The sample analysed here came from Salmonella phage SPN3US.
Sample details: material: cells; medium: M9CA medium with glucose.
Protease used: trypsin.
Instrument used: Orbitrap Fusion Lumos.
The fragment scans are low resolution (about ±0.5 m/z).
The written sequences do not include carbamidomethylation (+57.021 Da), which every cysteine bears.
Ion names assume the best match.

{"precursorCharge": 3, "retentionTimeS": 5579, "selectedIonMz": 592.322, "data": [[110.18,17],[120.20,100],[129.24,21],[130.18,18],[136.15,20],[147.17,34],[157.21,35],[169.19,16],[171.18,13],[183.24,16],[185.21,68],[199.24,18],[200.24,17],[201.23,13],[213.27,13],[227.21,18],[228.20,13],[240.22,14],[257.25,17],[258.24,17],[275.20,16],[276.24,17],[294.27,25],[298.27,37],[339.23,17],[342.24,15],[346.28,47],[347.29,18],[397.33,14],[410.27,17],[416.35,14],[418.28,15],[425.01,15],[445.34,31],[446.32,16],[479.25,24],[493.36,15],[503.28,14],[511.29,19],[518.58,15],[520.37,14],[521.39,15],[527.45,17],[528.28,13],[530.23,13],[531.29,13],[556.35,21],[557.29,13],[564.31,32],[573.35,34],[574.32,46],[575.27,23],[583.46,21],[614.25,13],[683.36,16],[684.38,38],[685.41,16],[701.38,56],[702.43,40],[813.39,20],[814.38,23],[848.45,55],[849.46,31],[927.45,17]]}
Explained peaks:
120.20 F immonium
147.17 y1
157.21 a2
185.21 b2
275.20 y2
298.27 b3
346.28 y3
397.33 b4
425.01 y7 2+
445.34 y4
493.36 b5-H2O
511.29 b5
556.35 y5-NH3
573.35 y5
684.38 y6-NH3
685.41 y6-NH3 M+1
701.38 y6
814.38 b8
848.45 y7
849.46 y7 M+1
927.45 b9
Putative IDs:
- IAIVNMGN[Deamidated]LFQQVAQK (moderate, 70%)
- IAIVN[Deamidated]MGNLFQQVAQK (very weak, 10%)
- IAIVNMGNLFQQ[Deamidated]VAQK (very weak, 10%)